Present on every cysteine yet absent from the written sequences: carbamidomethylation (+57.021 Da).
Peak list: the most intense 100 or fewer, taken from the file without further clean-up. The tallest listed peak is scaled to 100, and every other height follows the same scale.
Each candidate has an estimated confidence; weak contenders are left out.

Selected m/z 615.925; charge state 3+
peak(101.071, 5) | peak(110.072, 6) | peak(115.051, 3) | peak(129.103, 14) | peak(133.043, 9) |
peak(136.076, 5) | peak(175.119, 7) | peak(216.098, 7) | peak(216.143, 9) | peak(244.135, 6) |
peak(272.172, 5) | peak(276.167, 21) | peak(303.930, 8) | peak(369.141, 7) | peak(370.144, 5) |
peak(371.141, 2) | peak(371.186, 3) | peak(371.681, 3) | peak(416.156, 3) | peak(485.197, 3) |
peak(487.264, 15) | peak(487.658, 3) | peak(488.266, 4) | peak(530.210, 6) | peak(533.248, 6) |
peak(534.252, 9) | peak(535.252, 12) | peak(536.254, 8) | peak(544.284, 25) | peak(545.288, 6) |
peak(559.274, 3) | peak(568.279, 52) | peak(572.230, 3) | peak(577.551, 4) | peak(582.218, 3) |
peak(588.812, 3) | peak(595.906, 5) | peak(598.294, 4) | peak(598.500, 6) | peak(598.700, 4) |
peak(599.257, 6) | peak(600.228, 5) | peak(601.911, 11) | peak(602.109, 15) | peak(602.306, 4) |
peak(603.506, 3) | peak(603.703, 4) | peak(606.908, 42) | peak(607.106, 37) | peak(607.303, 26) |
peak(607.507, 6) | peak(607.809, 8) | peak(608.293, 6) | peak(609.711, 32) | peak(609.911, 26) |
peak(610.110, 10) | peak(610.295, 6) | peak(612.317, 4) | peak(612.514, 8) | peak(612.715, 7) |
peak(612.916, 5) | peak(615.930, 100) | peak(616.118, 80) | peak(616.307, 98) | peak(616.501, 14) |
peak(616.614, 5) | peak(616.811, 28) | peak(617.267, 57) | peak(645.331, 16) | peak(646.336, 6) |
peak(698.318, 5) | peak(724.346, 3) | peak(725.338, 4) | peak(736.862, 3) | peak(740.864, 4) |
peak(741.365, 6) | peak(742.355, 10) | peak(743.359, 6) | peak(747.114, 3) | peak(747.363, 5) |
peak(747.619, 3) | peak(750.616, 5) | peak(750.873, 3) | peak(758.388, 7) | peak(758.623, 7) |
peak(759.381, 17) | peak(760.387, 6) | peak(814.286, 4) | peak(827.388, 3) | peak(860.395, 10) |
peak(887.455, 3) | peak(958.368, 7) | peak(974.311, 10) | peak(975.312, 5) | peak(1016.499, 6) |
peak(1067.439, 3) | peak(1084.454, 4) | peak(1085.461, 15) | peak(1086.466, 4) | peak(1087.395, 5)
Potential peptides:
#1 GGCSEHADCLNTGPNTR (confidence 99%)
Elemental formula: C70H112N26O29S2
Bond coverage: 9 of 16
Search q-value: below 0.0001
From protein: Stabilin-1 (Stab1, Q8R4Y4)
Taxon: Mus musculus
Precursor neutral mass: 1844.753 Da
Identified fragments: y1 = 175.119; y2 = 276.167; y4 = 487.264; y4++ = 244.135; y5 = 544.284; y6 = 645.331; y7 = 759.381; b2 = 115.051; b8 = 814.286; b9 = 974.311; b9++ = 487.658; b10 = 1087.395; y7-H2O = 741.365; y7-NH3 = 742.355; y7-H2O++ = 371.186; y7-NH3++ = 371.681; parent+++ = 615.930; imm(H) = 110.072; imm(C(cam)) = 133.043; y4 iso1 = 488.266; y5 iso1 = 545.288; y6 iso1 = 646.336; y7-NH3 iso1 = 743.359; y7 iso1 = 760.387; b9 iso1 = 975.312

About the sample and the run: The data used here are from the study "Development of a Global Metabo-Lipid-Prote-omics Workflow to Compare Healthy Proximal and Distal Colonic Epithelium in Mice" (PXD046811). Organism(s): Mus musculus. Proteolysis was carried out with trypsin. Recorded with HCD fragmentation (instrument: Q Exactive HF-X).